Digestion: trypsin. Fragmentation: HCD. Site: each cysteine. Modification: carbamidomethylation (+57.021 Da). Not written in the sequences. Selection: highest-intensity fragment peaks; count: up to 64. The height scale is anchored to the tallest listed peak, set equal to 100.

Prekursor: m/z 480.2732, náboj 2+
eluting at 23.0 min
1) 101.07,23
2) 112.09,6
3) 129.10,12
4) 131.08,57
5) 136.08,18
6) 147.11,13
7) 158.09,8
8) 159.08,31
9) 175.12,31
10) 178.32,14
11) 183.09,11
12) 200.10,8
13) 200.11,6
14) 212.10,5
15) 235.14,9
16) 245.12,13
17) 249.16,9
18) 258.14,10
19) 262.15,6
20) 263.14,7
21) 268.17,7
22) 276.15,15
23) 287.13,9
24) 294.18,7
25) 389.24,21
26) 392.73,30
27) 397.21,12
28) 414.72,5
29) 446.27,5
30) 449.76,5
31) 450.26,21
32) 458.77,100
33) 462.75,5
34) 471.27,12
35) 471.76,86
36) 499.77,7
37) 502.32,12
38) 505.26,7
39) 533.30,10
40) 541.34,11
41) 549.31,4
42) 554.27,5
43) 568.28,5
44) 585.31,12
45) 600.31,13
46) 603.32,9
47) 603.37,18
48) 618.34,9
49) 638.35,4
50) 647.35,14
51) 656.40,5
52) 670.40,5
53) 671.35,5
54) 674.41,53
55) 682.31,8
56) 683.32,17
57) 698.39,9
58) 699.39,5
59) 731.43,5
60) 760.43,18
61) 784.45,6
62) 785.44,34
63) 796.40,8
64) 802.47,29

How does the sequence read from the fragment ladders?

Taking the precursor at m/z 480.2732 with its charge of 2+, we get a neutral mass of 958.532 Da.

The y series is read from the C-terminus and starts from water plus a proton (19.018):
y1 175.12: +156.10 = R
y2 262.15: +87.03 = S
y4 446.27: +184.12 = possibly A + L/I (order not shown)
y5 533.30: +87.03 = S
y6 647.35: +114.05 = N
y7 760.43: +113.08 = L/I
Between the last y ion and the whole peptide (MH+): 199.11 = possibly A + Q (order not shown)

b ions read from the N-terminal end; the starting point is a proton (1.007):
b(n) 200.11: +199.10 = possibly A + Q (order not shown)
b(n) 585.31: +385.20 = an unresolved gap
b(n) 698.39: +113.08 = L/I
Subtract the last b ion from the whole peptide (MH+, less water): 243.14 = possibly D + K, or R + S (order not shown)

Across the two ladders, b 585.31 to the complement of y 446.27: 71.03 = A

Reading, N- to C-terminus: [gap 199.10]LNSALSR (unresolved stretches are given as masses). L = Leu or Ile.

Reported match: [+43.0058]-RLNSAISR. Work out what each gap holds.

[+43.0058]-R weighs 199.107, for the gap of 199.10.
Total: 958.531 Da calculated, 958.532 Da from the precursor.

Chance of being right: 85%
Assigned peaks: y1+ +R at 175.12, y2+ +S at 262.15, y4+ +AI at 446.27, y5+ +S at 533.30, y6+ +N at 647.35, y7+ +L at 760.43, b1+ +[+43.0058]-R at 200.11, b5+ at 585.31, b6+ +I at 698.39, y1-NH3+ at 158.09, y2-NH3+ at 245.12, b5-NH3+ at 568.28, a6+ at 670.40, prec-H2O++ at 471.27, prec-NH3++ at 471.76, imm. R-NH3 at 112.09